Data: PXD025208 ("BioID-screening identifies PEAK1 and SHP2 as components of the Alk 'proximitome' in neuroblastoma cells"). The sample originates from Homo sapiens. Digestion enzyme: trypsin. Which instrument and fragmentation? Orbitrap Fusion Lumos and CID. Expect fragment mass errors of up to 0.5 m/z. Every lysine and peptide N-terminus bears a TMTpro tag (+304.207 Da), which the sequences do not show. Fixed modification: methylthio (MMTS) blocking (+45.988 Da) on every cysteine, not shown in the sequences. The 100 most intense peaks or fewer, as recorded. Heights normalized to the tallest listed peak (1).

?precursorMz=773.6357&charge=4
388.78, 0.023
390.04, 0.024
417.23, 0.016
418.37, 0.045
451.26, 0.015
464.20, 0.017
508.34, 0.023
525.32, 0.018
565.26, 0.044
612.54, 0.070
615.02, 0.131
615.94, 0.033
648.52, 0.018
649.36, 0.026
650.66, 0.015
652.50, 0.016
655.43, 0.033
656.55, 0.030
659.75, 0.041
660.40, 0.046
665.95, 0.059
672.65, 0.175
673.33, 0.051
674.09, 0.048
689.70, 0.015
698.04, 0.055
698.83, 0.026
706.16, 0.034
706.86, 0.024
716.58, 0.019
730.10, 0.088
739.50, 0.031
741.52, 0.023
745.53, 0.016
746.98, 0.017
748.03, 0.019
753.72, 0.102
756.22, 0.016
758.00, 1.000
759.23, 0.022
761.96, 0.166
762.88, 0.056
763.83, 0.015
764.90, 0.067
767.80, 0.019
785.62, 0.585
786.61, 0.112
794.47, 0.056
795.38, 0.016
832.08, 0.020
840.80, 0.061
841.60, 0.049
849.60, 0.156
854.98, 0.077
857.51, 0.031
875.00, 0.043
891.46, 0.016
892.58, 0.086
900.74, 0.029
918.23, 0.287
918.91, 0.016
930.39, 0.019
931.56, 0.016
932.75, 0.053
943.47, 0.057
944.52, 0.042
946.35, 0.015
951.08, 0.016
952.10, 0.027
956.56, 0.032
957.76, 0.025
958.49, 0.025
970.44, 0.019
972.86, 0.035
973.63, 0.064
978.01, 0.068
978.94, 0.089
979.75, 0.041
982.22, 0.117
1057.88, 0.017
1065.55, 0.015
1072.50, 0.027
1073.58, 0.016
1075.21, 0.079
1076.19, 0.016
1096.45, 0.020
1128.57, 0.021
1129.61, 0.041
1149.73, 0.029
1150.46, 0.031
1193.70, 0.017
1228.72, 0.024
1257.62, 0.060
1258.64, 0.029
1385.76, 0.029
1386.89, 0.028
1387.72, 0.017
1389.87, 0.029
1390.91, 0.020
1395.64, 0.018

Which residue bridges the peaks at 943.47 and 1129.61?
The match is tryptophan (W): gap 186.14, residue mass 186.08.

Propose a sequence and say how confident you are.
IM[Oxidation]TQCWQHQPEDRPNFAIILER [secure, 99%]

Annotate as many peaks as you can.
785.62 [y13^2], 918.23 [y15^2], 672.65 [y11^2], 761.96 [b9^2], 849.60 [y14^2], 615.02 [y10^2], 982.22 [y16^2], 892.58 [b19^3 or y21^3], 1075.21 [y17^2], 1257.62 [b7], 943.47 [b5], 794.47 [b4], 418.37 [b1], 565.26 [b2], 875.00 [b11^2], 944.52 [b5 13C], 1129.61 [b6], 1258.64 [b7 13C], 1149.73 [y18^2], 1072.50 [y9], 1228.72 [y10], 795.38 [b4 13C], 1073.58 [y9 13C]

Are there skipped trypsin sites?
No site was missed.

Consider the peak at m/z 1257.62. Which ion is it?
The peak at m/z 1257.62 belongs to b7, i.e. the first 7 residues (IMTQCWQ), charge 1+.